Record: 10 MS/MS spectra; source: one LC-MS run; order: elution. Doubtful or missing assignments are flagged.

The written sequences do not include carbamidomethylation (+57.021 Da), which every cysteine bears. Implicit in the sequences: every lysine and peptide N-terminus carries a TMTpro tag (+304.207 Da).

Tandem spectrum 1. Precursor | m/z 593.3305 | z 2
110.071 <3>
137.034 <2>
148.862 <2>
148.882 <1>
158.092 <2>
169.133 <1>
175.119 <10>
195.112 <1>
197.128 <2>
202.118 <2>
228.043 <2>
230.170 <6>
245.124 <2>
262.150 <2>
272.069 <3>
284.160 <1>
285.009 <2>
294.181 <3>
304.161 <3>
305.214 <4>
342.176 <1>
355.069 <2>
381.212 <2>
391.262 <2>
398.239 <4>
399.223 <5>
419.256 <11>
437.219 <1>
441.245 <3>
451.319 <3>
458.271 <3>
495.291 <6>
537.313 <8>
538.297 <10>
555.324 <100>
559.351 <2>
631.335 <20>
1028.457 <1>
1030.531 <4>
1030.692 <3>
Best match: NPDPPVSR 99%
Protein: Putative phospholipase B-like 2 (Plbd2, Q3TCN2)
Protein's organism: Mus musculus
Order not fixed by the main ion series: P2-D3, P5-V6
Explained peaks: 555.324 = y5, 631.335 = b3, 419.256 = b1, 538.297 = y5-NH3, 175.119 = y1, 537.313 = y5-H2O, 305.214 = tag ion, 294.181 = internal PPV, 458.271 = y4, 441.245 = y4-NH3, 197.128 = internal PV, 381.212 = internal PPVS, 245.124 = y2-NH3, 391.262 = a1, 158.092 = y1-NH3, 262.150 = y2, 169.133 = internal PV-CO, 195.112 = internal PP, 284.160 = internal PVS

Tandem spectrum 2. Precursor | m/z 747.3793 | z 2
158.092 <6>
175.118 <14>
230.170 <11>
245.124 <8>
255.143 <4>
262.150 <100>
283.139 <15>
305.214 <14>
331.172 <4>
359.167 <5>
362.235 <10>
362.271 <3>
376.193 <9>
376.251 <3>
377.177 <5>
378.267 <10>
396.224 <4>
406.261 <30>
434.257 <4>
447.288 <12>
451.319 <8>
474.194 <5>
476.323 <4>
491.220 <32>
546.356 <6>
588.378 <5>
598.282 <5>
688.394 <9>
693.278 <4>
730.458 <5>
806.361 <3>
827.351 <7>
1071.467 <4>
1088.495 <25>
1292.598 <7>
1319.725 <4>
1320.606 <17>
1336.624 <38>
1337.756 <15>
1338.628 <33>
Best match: TPGQLSDNN(deam)SR 85% / TPGQLSDN(deam)NSR 10%
Too few site-determining ions to place the modification firmly.
Protein: Vacuolar protein sorting-associated protein 26B (Vps26b, Q8C0E2)
Protein's organism: Mus musculus
Order not fixed by the main ion series: P2-Q4, S6-D7
Explained peaks (first sequence): 262.150 = y2, 491.220 = y4, 406.261 = b1, 1088.495 = y10, 283.139 = internal PGQ, 305.214 = tag ion, 175.118 = y1, 378.267 = a1, 688.394 = b4, 245.124 = y2-NH3, 158.092 = y1-NH3, 598.282 = internal PGQLSD, 359.167 = y3-H2O, 377.177 = y3, 474.194 = y4-NH3, 693.278 = y6, 1071.467 = y10-NH3, 396.224 = internal PGQL, 806.361 = y7

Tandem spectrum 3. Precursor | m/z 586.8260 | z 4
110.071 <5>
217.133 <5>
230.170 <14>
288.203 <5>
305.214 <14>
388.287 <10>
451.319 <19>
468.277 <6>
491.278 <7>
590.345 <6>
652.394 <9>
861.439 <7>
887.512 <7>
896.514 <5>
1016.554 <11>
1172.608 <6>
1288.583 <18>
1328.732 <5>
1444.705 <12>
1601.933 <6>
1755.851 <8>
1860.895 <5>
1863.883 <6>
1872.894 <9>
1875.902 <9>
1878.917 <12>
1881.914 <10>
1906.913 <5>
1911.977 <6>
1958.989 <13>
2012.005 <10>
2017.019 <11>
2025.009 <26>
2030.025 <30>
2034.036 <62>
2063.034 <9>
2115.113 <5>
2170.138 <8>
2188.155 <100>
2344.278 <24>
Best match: unidentified

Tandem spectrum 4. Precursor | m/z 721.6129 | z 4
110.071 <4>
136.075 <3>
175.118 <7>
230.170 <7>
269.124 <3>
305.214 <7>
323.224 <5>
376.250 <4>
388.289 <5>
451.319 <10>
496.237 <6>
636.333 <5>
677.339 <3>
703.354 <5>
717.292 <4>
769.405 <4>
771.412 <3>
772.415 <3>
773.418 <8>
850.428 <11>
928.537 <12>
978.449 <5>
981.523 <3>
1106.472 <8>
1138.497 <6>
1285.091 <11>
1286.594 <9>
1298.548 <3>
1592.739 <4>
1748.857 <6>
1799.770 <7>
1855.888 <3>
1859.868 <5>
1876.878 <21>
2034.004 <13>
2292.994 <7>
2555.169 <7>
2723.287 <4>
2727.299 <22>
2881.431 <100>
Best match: no reliable match

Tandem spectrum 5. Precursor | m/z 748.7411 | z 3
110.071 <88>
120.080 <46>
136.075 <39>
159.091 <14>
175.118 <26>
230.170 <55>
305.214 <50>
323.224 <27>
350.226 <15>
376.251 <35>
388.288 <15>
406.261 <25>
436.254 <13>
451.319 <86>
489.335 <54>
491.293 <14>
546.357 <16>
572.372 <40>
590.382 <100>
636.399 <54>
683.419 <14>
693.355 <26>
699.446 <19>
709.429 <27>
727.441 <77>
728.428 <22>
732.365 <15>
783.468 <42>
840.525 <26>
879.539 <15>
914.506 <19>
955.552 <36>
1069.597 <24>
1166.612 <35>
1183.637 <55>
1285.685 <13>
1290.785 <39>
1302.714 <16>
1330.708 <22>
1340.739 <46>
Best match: AITHLN(deam)NNFMFGQK 90% / AITHLNN(deam)NFMFGQK 5%
Too few site-determining ions to place the modification firmly.
Protein: Heterogeneous nuclear ribonucleoprotein L (Hnrnpl, Q8R081)
Protein's organism: Mus musculus
Order not fixed by the main ion series: G12-Q13
Explained peaks (first sequence): 590.382 = b3, 110.071 = imm(H), 451.319 = y1, 727.441 = b4, 1183.637 = b8, 636.399 = y3, 489.335 = b2, 305.214 = tag ion, 120.080 = imm(F), 783.468 = y4, 572.372 = b3-H2O, 955.552 = b6, 1166.612 = b8-NH3, 376.251 = b1, 709.429 = b4-H2O, 840.525 = b5, 1069.597 = b7, 1330.708 = b9, 699.446 = a4, 914.506 = y5, 1302.714 = a9

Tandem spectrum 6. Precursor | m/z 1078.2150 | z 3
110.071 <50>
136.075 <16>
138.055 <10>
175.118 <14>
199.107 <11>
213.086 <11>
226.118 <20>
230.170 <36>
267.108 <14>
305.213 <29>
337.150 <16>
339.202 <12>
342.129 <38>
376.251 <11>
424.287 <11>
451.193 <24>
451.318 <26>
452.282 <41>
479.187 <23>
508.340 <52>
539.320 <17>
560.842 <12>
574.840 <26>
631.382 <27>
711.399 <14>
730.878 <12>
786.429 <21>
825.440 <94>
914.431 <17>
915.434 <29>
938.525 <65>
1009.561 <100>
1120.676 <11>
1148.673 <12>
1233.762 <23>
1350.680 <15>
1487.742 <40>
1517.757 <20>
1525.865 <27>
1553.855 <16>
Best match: FTGTNIAPDEHVQPQLMFDYDGK as its M+1 isotope 99%
Protein: Pre-mRNA-splicing factor SLU7 (Slu7, Q8BHJ9)
Protein's organism: Mus musculus
Order not fixed by the main ion series: T2-T4, P8-E10, V12-Q13, P14-D19, Y20-D21
Explained peaks: 1009.561 = b7, 825.440 = b5, 938.525 = b6, 508.340 = y2, 110.071 = imm(H), 452.282 = b1, 1487.742 = b11, 342.129 = internal PDE, 305.213 = tag ion, 451.318 = y1, 479.187 = internal PDEH, 786.429 = y4, 226.118 = internal QP, 1517.757 = y10, 136.075 = imm(Y), 1350.680 = b10, 711.399 = b4, 267.108 = internal EH, 339.202 = internal PQL, 213.086 = internal PD, 424.287 = a1

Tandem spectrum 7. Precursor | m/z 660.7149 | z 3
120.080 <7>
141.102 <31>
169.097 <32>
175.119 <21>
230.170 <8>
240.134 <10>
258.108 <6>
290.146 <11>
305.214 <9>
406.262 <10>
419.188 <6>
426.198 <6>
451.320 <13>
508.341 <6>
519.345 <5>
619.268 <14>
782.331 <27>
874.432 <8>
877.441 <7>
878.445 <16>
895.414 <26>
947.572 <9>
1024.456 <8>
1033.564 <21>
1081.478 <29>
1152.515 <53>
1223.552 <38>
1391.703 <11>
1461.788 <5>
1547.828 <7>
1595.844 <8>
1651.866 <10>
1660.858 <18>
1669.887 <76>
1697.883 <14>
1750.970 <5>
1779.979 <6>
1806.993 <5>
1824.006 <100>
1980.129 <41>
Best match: no confident match

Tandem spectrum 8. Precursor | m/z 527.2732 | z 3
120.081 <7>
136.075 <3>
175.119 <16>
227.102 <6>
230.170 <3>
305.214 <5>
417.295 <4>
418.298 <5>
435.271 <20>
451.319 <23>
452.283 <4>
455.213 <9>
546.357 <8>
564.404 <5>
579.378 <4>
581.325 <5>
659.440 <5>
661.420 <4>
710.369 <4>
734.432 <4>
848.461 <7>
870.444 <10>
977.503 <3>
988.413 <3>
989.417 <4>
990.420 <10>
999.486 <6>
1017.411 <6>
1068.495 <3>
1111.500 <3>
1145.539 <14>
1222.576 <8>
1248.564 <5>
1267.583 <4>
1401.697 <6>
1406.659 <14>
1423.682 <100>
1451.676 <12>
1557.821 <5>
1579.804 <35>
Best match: FEELNADLFR plus a sodium ion in place of a proton (+21.982 Da), site not determined 90%
Explained peaks: 1579.804 = p, 435.271 = y3, 175.119 = y1, 1145.539 = b7, 120.081 = imm(F), 848.461 = y7, 999.486 = y8, 581.325 = b2, 305.214 = tag ion, 452.283 = b1, 1111.500 = y9-NH3

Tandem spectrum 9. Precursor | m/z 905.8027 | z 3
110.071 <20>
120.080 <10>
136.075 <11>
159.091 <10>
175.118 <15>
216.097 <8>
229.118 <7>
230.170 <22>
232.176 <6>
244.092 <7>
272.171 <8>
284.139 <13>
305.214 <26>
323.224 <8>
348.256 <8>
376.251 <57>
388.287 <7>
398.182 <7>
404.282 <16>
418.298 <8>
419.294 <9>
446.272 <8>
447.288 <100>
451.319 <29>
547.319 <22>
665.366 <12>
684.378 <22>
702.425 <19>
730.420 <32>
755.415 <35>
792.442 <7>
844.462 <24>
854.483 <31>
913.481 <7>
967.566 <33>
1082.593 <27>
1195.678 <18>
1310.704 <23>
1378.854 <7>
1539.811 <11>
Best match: AAPWNSQDTQDLDIVAHTLTGR as its M+2 isotope 99%
Protein: Rho GTPase-activating protein 31 (Arhgap31, A6X8Z5)
Protein's organism: Mus musculus
Order not fixed by the main ion series: P3-W4, S6-D8, T9-Q10, L19-G21
Explained peaks: 447.288 = b2, 376.251 = b1, 755.415 = y7, 967.566 = y9, 730.420 = b4, 854.483 = y8, 1082.593 = y10, 305.214 = tag ion, 844.462 = b5, 1310.704 = y12, 684.378 = y6, 547.319 = y5, 110.071 = imm(H), 702.425 = a4, 1195.678 = y11, 175.118 = y1, 284.139 = internal PW, 1539.811 = y14, 159.091 = imm(W), 419.294 = a2, 216.097 = internal SQ, 446.272 = y4, 348.256 = a1, 398.182 = internal PWN, 244.092 = internal QD, 913.481 = b6-H2O, 229.118 = internal DL

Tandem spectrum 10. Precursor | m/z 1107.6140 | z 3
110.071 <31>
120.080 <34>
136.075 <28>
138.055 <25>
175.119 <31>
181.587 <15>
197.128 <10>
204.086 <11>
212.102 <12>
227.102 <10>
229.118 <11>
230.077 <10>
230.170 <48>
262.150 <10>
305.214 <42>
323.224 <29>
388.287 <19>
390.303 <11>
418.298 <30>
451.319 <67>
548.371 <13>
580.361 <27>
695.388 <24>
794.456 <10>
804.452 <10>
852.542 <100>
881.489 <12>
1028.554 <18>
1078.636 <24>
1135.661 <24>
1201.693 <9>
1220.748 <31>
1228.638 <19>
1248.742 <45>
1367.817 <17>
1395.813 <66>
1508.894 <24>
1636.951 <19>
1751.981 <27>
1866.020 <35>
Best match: KDPEGLFLQDNIIAEFSVDEK as its M+1 isotope 99%
Protein: Retinol-binding protein 4 (Rbp4, Q00724)
Protein's organism: Mus musculus
Order not fixed by the main ion series: K1-D2, P3-E4, A14-E15
Explained peaks: 852.542 = b2, 451.319 = y1, 1395.813 = b7, 1248.742 = b6, 305.214 = tag ion, 1866.020 = b11, 120.080 = imm(F), 1220.748 = a6, 1751.981 = b10, 580.361 = y2, 1508.894 = b8, 1078.636 = b4, 1135.661 = b5, 695.388 = y3, 1228.638 = y8, 1636.951 = b9, 1028.554 = y6, 1367.817 = a7, 881.489 = y5, 230.077 = internal DN, 227.102 = internal PE, 794.456 = y4

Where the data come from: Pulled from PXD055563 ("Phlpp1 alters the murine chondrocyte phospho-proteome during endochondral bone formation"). The sample material stems from Mus musculus. Sample details: material: chondrocytes; extract: total protein (unenriched); fraction: 03. Protease used: trypsin. Instrument for these spectra: Orbitrap Fusion Lumos.